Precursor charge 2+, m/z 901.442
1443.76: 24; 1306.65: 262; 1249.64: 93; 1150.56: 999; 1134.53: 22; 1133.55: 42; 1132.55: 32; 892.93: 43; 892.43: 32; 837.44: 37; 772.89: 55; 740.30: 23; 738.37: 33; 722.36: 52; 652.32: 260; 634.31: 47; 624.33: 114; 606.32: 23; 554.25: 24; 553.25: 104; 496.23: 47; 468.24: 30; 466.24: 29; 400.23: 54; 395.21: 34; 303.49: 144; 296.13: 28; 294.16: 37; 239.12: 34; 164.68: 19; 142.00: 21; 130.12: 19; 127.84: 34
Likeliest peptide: WATHGVPSEVNSHPQR (secure, 99%)
PTMs: none; Molecular formula: C78H116N26O24; Theoretical neutral mass: 1800.8656 Da; Matched intensity: 87%; Bond coverage: 9 of 15; Protein match: glutamine--fructose-6-phosphate transaminase (isomerizing) (Gfat2, Q9VAW3); Residues: 93-108; Taxon: Drosophila melanogaster; Observed mass: 1800.869 Da; Order not fixed by the main ion series: W1-A2, P7-E9, S12-H13, P14-R16
Assignments: 400.23: y3 +PQR; 624.33: y5 +SH; 738.37: y6 +N; 837.44: y7 +V; 1150.56: y10 +PSE; 1249.64: y11 +V; 1306.65: y12 +G; 722.36: y13++ +H; 772.89: y14++ +T; 496.23: b4; 553.25: b5 +G; 652.32: b6 +V; 606.32: y5-H2O; 1132.55: y10-H2O; 1133.55: y10-NH3; 634.31: b6-H2O; 468.24: a4; 892.43: precursor-H2O++; 892.93: precursor-NH3++; 239.12: int. TH; 294.16: int. HGV; 296.13: int. THG; 395.21: int. THGV

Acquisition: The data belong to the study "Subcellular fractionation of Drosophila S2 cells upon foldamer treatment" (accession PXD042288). Taxon: Drosophila melanogaster. Recorded for this sample: material: cultured cells; medium: Schneider's Drosophila medium; time: 48 h. For digestion, trypsin was used. Instrument: Q Exactive HF; fragmentation: HCD.